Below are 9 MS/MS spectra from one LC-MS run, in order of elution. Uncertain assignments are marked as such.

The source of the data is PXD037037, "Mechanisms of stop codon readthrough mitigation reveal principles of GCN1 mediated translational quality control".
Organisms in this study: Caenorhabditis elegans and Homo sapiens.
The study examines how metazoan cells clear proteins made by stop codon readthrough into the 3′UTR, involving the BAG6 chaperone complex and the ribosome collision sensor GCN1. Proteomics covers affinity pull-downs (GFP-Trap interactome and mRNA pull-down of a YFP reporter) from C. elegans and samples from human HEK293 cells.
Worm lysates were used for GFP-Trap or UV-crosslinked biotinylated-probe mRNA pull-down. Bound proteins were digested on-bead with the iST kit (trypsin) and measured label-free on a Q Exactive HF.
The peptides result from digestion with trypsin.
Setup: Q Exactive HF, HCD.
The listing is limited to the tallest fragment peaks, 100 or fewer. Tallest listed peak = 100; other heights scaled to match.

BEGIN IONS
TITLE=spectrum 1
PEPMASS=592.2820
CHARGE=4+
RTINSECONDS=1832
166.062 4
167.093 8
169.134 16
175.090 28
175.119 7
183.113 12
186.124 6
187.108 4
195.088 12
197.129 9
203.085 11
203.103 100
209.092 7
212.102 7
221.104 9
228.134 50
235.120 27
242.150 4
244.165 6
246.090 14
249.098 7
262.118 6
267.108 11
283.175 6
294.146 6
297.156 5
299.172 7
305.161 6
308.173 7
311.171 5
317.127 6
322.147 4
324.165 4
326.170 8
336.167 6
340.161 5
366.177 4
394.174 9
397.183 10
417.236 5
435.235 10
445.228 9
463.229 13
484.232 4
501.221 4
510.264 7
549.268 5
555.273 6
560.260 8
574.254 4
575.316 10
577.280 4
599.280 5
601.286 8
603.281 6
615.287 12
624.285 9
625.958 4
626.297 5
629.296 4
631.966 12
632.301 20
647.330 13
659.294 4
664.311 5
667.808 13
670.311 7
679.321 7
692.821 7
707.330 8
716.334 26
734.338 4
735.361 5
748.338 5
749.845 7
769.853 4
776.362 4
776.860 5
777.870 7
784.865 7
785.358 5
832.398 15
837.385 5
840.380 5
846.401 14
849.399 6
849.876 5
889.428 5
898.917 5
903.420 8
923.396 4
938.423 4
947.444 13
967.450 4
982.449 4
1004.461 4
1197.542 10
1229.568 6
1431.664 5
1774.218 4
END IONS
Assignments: 203.103 -> y2; 228.134 -> b3; 308.173 -> int HIG; 311.171 -> int NPV; 317.127 -> int AMN; 322.147 -> y3-H2O; 324.165 -> y6 2+; 326.170 -> int PVE; 340.161 -> y3; 366.177 -> int VEH; 397.183 -> y4; 445.228 -> int HIGH; 463.229 -> int PVEH; 501.221 -> int EHPH; 510.264 -> y5; 599.280 -> y12 2+; 631.966 -> y18 3+; 632.301 -> y18 3+ isotope; 647.330 -> y6; 659.294 -> y13-NH3 2+; 667.808 -> y13 2+; 707.330 -> y14-H2O 2+; 716.334 -> y14 2+; 784.865 -> y15 2+; 840.380 -> y16-H2O 2+; 898.917 -> y17 2+; 947.444 -> y18 2+; 1004.461 -> y19 2+; 1197.542 -> y12; 1431.664 -> y14
ID: GVAMNPVEHPHGGGNHQHIGHPS
Confidence: 98%
Molecular formula: C100H148N36O30S | Monoisotopic mass: 2365.0883 Da | Share of listed intensity explained: 43% | Protein: Large ribosomal subunit protein uL2 (rpl-8, Q9XVF7) | Location: 201-223 | Cleavage: one end was not made by the enzyme

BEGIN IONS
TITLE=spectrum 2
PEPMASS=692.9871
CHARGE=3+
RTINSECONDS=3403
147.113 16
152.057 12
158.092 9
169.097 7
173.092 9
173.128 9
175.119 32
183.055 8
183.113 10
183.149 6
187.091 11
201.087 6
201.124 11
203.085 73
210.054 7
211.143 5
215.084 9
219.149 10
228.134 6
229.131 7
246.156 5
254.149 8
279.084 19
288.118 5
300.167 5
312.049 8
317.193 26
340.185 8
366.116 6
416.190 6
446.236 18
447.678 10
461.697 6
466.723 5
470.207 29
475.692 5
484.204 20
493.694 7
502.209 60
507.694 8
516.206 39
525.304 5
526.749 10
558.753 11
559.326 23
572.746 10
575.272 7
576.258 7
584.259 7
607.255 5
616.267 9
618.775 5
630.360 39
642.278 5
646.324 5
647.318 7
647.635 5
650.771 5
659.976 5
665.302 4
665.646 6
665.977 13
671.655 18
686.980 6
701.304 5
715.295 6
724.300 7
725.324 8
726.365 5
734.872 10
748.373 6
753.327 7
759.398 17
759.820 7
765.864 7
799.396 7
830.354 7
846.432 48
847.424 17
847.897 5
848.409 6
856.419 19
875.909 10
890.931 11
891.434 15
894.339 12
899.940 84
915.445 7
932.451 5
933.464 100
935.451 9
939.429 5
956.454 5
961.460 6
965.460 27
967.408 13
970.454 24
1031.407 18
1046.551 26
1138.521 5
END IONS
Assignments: 158.092 -> y1-NH3; 173.092 -> int EA-CO; 173.128 -> int LS-CO; 175.119 -> y1; 183.113 -> int LS-H2O; 201.087 -> int EA; 201.124 -> int LS; 215.084 -> b2-CH4SO; 229.131 -> y2-NH3; 246.156 -> y2; 279.084 -> b2; 288.118 -> int SEA; 300.167 -> y3-NH3; 317.193 -> y3; 366.116 -> b3; 446.236 -> y4; 447.678 -> b7 2+; 507.694 -> b8-NH3 2+; 516.206 -> b8 2+; 559.326 -> y5; 572.746 -> b9 2+; 607.255 -> b10-H2O 2+; 616.267 -> b10 2+; 630.360 -> y6; 650.771 -> b11-H2O 2+; 671.655 -> prec-CH4SO 3+; 686.980 -> prec-H2O 3+; 701.304 -> b6-CH4SO; 715.295 -> b12-H2O 2+; 724.300 -> b12 2+; 726.365 -> y13-NH3 2+; 734.872 -> y13 2+; 759.398 -> y7; 759.820 -> b13 2+; 799.396 -> y14 2+; 846.432 -> y8; 847.424 -> y15-H2O 2+; 847.897 -> y15-NH3 2+; 856.419 -> y15 2+; 890.931 -> y16-H2O 2+; 891.434 -> y16-NH3 2+; 894.339 -> b7; 899.940 -> y16 2+; 915.445 -> y9-H2O; 933.464 -> y9; 956.454 -> y17-H2O 2+; 965.460 -> y17 2+; 967.408 -> b8-CH4SO; 1031.407 -> b8; 1046.551 -> y10
ID: M[+15.9949]MSNEREHLSSEALEAAR
Confidence: 90%
Runners-up: MM[+15.9949]SNEREHLSSEALEAAR [5%]
Molecular formula: C82H137N27O32S2 | Monoisotopic mass: 2075.9364 Da | Share of listed intensity explained: 61% | Protein: Large ribosomal subunit protein uL16 (rpl-10L, Q09533) | Location: 52-69 | Cleavage: one end was not made by the enzyme

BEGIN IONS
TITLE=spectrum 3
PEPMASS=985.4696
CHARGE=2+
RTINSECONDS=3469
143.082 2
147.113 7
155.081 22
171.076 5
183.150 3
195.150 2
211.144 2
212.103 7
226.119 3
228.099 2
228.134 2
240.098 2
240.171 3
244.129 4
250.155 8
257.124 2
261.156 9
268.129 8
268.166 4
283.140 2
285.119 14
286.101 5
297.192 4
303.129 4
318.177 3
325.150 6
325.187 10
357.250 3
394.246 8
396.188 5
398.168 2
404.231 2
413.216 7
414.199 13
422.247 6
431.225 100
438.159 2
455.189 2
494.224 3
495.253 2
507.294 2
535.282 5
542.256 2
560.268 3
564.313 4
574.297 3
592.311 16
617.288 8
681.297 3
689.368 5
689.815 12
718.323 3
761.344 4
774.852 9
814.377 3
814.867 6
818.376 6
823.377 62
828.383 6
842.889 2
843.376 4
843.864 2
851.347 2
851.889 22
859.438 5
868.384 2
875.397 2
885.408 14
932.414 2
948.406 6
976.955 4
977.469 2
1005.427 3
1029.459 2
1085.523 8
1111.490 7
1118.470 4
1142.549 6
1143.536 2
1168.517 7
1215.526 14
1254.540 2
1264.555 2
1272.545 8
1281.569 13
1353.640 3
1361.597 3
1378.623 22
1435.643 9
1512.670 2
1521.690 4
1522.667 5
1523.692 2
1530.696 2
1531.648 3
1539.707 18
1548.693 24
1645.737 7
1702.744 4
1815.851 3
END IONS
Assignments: 143.082 -> int P[+15.9949]G-CO; 147.113 -> y1; 155.081 -> b2; 171.076 -> int P[+15.9949]G; 183.150 -> int PL-CO; 211.144 -> int PL; 212.103 -> int PN; 240.171 -> a3; 244.129 -> y2-NH3; 250.155 -> b3-H2O; 261.156 -> y2; 268.129 -> int GPP[+15.9949]; 268.166 -> b3; 285.119 -> int P[+15.9949]GN; 297.192 -> a4; 318.177 -> y3; 325.150 -> int GPP[+15.9949]G; 325.187 -> b4; 398.168 -> int EGPN; 404.231 -> b5-H2O; 413.216 -> y4-H2O; 414.199 -> y4-NH3; 431.225 -> y4; 494.224 -> int PP[+15.9949]GPE; 507.294 -> a6; 535.282 -> b6; 542.256 -> y5-H2O; 560.268 -> y5; 564.313 -> a7; 574.297 -> b7-H2O; 592.311 -> b7; 617.288 -> y6; 681.297 -> y14-NH3 2+; 689.368 -> b8; 689.815 -> y14 2+; 718.323 -> y15 2+; 774.852 -> y16 2+; 814.377 -> y17-H2O 2+; 814.867 -> y17-NH3 2+; 823.377 -> y17 2+; 828.383 -> y8; 842.889 -> y18-H2O 2+; 843.376 -> y18-NH3 2+; 851.889 -> y18 2+; 859.438 -> b10; 868.384 -> y9-NH3; 885.408 -> y9; 976.955 -> prec-NH3 2+; 1085.523 -> b12; 1111.490 -> y11; 1142.549 -> b13; 1168.517 -> y12; 1264.555 -> y13-NH3; 1281.569 -> y13; 1353.640 -> b15; 1361.597 -> y14-NH3; 1378.623 -> y14; 1435.643 -> y15; 1521.690 -> b17-H2O; 1522.667 -> b17-NH3; 1530.696 -> y16-H2O; 1539.707 -> b17; 1548.693 -> y16; 1645.737 -> y17; 1815.851 -> y19
ID: GPLGPP[+15.9949]GPP[+15.9949]GPEGPNGEP[+15.9949]GNK
Confidence: 90%
Molecular formula: C84H128N24O31 | Monoisotopic mass: 1968.9177 Da | Share of listed intensity explained: 83% | Protein: Nematode cuticle collagen N-terminal domain-containing protein (col-124, Q9NAR3) | Location: 158-178

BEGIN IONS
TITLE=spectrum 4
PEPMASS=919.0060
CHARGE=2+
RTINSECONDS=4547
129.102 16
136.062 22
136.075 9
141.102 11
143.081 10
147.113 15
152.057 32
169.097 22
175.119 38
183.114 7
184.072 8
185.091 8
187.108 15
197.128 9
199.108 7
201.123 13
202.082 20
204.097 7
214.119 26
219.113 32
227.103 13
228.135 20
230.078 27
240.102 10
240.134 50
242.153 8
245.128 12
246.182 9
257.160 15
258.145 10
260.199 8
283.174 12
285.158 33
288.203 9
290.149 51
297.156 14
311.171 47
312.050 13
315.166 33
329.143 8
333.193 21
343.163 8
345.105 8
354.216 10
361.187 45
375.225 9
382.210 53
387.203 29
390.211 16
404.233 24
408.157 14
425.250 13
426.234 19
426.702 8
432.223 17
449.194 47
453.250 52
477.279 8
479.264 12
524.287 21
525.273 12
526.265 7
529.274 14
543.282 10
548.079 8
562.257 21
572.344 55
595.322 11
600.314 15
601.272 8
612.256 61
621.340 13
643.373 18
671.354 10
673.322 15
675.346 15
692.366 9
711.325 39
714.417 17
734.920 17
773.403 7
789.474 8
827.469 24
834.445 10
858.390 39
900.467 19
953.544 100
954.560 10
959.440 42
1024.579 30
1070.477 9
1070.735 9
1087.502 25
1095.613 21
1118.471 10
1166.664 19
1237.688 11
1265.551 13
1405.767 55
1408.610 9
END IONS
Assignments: 129.102 -> y1-H2O; 147.113 -> y1; 214.119 -> int AAA; 219.113 -> b2; 240.134 -> int AAP; 285.158 -> int AAAA; 290.149 -> b3; 311.171 -> int AAAP; 333.193 -> a4; 361.187 -> b4; 382.210 -> int PAAAA; 426.234 -> int PAAK[+58.0055]; 432.223 -> b5; 477.279 -> y10 2+; 479.264 -> int PAAAAP; 529.274 -> b6; 572.344 -> y5; 600.314 -> b7; 643.373 -> y6; 671.354 -> b8; 714.417 -> y7; 953.544 -> y10; 1024.579 -> y11; 1095.613 -> y12; 1166.664 -> y13; 1237.688 -> y14; 1405.767 -> y16
ID: FAAAAPAAAAAPAAAAPAAK[+58.0055]K
Confidence: 70%

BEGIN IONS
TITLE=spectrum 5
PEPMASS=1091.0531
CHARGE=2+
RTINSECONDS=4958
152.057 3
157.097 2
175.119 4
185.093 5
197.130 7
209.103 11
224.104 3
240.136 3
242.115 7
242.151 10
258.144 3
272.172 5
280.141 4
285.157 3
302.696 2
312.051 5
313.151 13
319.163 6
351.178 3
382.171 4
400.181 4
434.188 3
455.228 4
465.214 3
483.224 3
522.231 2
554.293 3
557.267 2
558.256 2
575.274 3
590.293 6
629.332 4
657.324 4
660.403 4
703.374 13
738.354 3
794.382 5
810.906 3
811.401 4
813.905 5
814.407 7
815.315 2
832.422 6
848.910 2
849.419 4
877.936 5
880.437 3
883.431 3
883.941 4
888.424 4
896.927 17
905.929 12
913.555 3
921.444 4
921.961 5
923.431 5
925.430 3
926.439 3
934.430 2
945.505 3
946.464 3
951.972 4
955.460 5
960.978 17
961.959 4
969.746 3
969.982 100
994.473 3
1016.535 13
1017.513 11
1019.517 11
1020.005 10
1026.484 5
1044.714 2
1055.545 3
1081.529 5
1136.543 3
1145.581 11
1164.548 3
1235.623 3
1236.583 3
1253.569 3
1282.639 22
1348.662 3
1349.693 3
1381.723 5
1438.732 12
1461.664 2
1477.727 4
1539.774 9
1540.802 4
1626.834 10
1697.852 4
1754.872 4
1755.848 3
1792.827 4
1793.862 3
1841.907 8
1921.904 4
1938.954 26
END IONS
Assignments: 157.097 -> int GV; 185.093 -> int PS; 197.130 -> int VP; 224.104 -> int PSG-H2O; 240.136 -> int TGV-H2O; 242.115 -> int PSG; 242.151 -> b3; 258.144 -> int TGV; 313.151 -> int PSGA; 319.163 -> y3; 400.181 -> int PSGAS; 434.188 -> y4; 554.293 -> b7; 590.293 -> y5; 703.374 -> y6; 813.905 -> y15 2+; 814.407 -> y7-H2O; 832.422 -> y7; 849.419 -> y16 2+; 877.936 -> y17 2+; 921.444 -> y18 2+; 945.505 -> y8; 960.978 -> y19-H2O 2+; 969.982 -> y19 2+; 1016.535 -> y9; 1017.513 -> b21 2+; 1019.517 -> y20 2+; 1081.529 -> prec-H2O 2+; 1145.581 -> y10; 1164.548 -> b13; 1235.623 -> b14; 1282.639 -> y11; 1381.723 -> y12; 1438.732 -> y13; 1477.727 -> b16; 1539.774 -> y14; 1626.834 -> y15; 1697.852 -> y16; 1754.872 -> y17; 1841.907 -> y18; 1921.904 -> y19-NH3; 1938.954 -> y19
ID: AAVPSGASTGVHEALELRDGDK via the M+1 peak
Confidence: 99%
Molecular formula: C91H150N28O34 | Monoisotopic mass: 2179.0869 Da | Share of listed intensity explained: 64% | Protein: Enolase (enol-1, Q27527) | Location: 33-54

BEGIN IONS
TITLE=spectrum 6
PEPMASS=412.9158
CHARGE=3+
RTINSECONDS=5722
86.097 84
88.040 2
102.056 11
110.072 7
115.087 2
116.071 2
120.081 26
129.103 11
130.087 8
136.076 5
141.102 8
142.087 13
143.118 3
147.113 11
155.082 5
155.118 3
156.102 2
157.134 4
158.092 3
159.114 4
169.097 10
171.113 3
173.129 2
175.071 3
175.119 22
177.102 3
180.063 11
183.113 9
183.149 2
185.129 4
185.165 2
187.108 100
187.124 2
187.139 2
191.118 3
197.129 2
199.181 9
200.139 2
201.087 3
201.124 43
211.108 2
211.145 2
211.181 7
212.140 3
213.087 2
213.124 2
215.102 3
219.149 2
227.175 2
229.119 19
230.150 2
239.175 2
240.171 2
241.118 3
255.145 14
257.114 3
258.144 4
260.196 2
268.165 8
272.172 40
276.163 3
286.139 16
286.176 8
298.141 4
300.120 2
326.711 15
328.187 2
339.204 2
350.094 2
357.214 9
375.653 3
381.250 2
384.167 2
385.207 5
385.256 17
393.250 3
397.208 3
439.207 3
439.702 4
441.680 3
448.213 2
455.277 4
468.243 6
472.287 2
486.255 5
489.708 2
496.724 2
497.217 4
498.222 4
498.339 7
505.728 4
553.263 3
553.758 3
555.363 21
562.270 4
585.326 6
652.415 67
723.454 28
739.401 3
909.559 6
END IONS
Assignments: 86.097 -> imm(L/I); 102.056 -> imm(E); 141.102 -> int AP-CO; 143.118 -> int GI-CO; 155.082 -> int PG; 158.092 -> y1-NH3; 169.097 -> int AP; 171.113 -> int GI; 175.119 -> y1; 183.149 -> int IP-CO; 199.181 -> int II-CO; 201.124 -> a2; 211.108 -> b2-H2O; 211.145 -> int IP; 227.175 -> int II; 229.119 -> b2; 230.150 -> int K[+58.0055]A-CO; 255.145 -> y2-NH3; 258.144 -> int K[+58.0055]A; 268.165 -> int PGI; 272.172 -> y2; 286.176 -> int VK[+58.0055]; 326.711 -> y6 2+; 328.187 -> b3; 339.204 -> int APGI; 357.214 -> int VK[+58.0055]A; 381.250 -> int PGII; 385.256 -> y3; 455.277 -> y8 2+; 486.255 -> int EVK[+58.0055]A; 498.339 -> y4; 555.363 -> y5; 585.326 -> b5; 652.415 -> y6; 723.454 -> y7; 739.401 -> b7; 909.559 -> y8
ID: VEVK[+58.0055]APGIIPR
Confidence: 75%

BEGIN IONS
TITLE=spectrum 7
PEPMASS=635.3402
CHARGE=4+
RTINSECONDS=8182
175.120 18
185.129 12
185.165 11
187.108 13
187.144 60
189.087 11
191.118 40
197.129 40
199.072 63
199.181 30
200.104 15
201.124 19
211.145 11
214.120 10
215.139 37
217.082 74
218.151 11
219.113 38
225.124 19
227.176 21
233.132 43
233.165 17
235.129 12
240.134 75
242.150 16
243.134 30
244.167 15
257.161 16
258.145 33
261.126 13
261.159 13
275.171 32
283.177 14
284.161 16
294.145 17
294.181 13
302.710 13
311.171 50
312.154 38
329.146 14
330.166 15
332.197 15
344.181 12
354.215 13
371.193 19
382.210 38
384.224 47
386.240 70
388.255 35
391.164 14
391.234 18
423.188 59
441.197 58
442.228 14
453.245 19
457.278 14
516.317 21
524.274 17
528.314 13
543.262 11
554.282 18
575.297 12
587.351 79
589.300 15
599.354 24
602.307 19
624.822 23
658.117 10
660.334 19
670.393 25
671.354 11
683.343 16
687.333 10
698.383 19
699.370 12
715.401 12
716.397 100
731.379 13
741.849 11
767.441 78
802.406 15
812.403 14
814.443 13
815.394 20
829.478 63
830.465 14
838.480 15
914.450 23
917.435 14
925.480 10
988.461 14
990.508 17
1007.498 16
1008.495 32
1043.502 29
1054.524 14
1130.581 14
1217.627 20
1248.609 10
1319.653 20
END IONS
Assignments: 191.118 -> a2; 201.124 -> y2-NH3; 214.120 -> int AAA; 218.151 -> y2; 219.113 -> b2; 240.134 -> int AAP; 311.171 -> int AAAP; 332.197 -> b3; 371.193 -> int PSK[+58.0055]; 382.210 -> int PAAAA; 384.224 -> y9 2+; 386.240 -> y4; 453.245 -> int PAAAAA; 457.278 -> y5; 528.314 -> y6; 589.300 -> b11 2+; 599.354 -> y7; 624.822 -> b12 2+; 660.334 -> b13 2+; 670.393 -> y8; 767.441 -> y9; 838.480 -> y10; 1319.653 -> b13
ID: AFIADPSK[+58.0055]FAAAAPAAAAAPAAAAPAAK
Confidence: 35%

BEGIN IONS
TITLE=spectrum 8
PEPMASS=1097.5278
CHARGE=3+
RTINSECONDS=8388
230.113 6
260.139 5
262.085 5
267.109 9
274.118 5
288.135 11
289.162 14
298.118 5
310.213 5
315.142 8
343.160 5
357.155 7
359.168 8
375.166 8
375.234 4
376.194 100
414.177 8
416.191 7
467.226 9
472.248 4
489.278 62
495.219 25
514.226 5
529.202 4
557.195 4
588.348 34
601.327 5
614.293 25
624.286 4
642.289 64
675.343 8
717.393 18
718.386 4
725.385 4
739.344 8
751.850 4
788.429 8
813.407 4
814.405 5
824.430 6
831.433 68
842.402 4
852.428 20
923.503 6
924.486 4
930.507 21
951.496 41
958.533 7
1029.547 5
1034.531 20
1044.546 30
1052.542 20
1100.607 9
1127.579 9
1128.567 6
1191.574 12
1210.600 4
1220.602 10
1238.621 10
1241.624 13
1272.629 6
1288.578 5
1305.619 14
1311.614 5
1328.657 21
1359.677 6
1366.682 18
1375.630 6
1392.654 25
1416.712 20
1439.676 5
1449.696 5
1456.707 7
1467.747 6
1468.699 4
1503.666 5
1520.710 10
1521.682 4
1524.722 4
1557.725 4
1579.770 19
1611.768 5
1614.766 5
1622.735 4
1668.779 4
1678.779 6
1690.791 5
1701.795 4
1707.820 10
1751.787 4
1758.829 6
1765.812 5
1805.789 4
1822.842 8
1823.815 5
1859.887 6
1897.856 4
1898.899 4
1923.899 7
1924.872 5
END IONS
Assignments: 230.113 -> int QT; 260.139 -> int TW-CO; 262.085 -> int NM[+15.9949]; 267.109 -> int EH; 288.135 -> int TW; 289.162 -> y2; 310.213 -> int PLV; 343.160 -> int VNE; 359.168 -> y3-NH3; 376.194 -> y3; 414.177 -> int EHF; 416.191 -> int TWQ; 467.226 -> a4; 472.248 -> y4-NH3; 489.278 -> y4; 495.219 -> b4; 529.202 -> int DEHF; 588.348 -> y5; 614.293 -> a5; 624.286 -> b5-H2O; 642.289 -> b5; 717.393 -> y6; 739.344 -> b6; 751.850 -> y13-H2O 2+; 814.405 -> y7-NH3; 824.430 -> a7; 831.433 -> y7; 852.428 -> b7; 923.503 -> a8; 930.507 -> y8; 951.496 -> b8; 1034.531 -> b9-H2O; 1044.546 -> y9; 1052.542 -> b9; 1127.579 -> y10-CH4SO; 1191.574 -> y10; 1220.602 -> b10-H2O; 1238.621 -> b10; 1241.624 -> y11-CH4SO; 1288.578 -> y11-NH3; 1305.619 -> y11; 1328.657 -> y12-CH4SO; 1366.682 -> b11; 1375.630 -> y12-NH3; 1392.654 -> y12; 1449.696 -> b12-H2O; 1456.707 -> y13-CH4SO; 1467.747 -> b12; 1503.666 -> y13-NH3; 1520.710 -> y13; 1611.768 -> b14; 1668.779 -> b15; 1678.779 -> y15; 1758.829 -> y17-CH4SO; 1765.812 -> y16; 1805.789 -> y17-NH3; 1822.842 -> y17; 1859.887 -> y18-CH4SO; 1923.899 -> y18
ID: LDEHFPLVTWQTGSGTQSNM[+15.9949]NVNEVISNR via the M+1 peak
Confidence: 99%
Molecular formula: C140H217N41O49S | Monoisotopic mass: 3288.5470 Da | Share of listed intensity explained: 79% | Protein: Probable fumarate hydratase, mitochondrial (fum-1, O17214) | Location: 123-151

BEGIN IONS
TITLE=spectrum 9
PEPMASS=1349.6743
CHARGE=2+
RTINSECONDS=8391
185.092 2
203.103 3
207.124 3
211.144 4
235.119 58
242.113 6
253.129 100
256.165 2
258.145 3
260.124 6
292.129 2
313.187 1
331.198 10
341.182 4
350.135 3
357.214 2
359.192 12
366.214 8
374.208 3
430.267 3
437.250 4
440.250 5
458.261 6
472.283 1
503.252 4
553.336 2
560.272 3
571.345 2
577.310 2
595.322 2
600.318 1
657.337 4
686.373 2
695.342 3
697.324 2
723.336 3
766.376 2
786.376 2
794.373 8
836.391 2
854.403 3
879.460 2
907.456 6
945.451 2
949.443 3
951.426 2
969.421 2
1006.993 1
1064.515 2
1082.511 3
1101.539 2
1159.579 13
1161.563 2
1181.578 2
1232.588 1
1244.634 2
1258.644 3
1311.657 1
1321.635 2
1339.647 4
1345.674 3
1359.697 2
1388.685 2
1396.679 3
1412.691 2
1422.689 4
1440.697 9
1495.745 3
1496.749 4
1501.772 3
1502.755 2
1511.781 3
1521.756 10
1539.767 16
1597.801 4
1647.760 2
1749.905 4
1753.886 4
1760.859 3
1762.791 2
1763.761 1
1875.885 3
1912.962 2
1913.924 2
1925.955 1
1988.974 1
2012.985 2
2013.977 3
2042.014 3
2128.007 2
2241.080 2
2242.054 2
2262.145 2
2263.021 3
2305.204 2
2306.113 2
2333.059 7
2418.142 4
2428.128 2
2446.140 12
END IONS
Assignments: 185.092 -> b2-H2O; 203.103 -> b2; 211.144 -> int PI; 235.119 -> y2-H2O; 242.113 -> b3-H2O; 253.129 -> y2; 256.165 -> int GVV; 258.145 -> int TGV; 260.124 -> b3; 292.129 -> int GYA; 331.198 -> a4; 341.182 -> b4-H2O; 350.135 -> int YEG; 357.214 -> int TGVV; 359.192 -> b4; 366.214 -> y3; 374.208 -> int PIY; 430.267 -> a5; 437.250 -> y4; 440.250 -> b5-H2O; 458.261 -> b5; 503.252 -> int PIYE; 553.336 -> b6-H2O; 560.272 -> int PIYEG; 571.345 -> b6; 600.318 -> y5; 657.337 -> y6; 686.373 -> b7; 723.336 -> int PIYEGY; 786.376 -> y7; 945.451 -> b10; 949.443 -> y8; 1006.993 -> y19 2+; 1101.539 -> b12; 1159.579 -> y10; 1161.563 -> y22-H2O 2+; 1258.644 -> y11; 1311.657 -> a14; 1321.635 -> b14-H2O; 1339.647 -> b14; 1359.697 -> y12; 1422.689 -> b15-H2O; 1440.697 -> b15; 1496.749 -> y13; 1521.756 -> b16-H2O; 1539.767 -> b16; 1597.801 -> y14; 1749.905 -> b18; 1753.886 -> y16; 1912.962 -> b19; 1925.955 -> y18; 2012.985 -> y19; 2013.977 -> y19 isotope; 2042.014 -> b20; 2128.007 -> y20; 2241.080 -> y21
ID: TTGVVLDSGDGVTHTVPIYEGYALPH
Confidence: 99%
Molecular formula: C121H184N30O40 | Monoisotopic mass: 2697.3286 Da | Share of listed intensity explained: 75% | Cleavage: one end was not made by the enzyme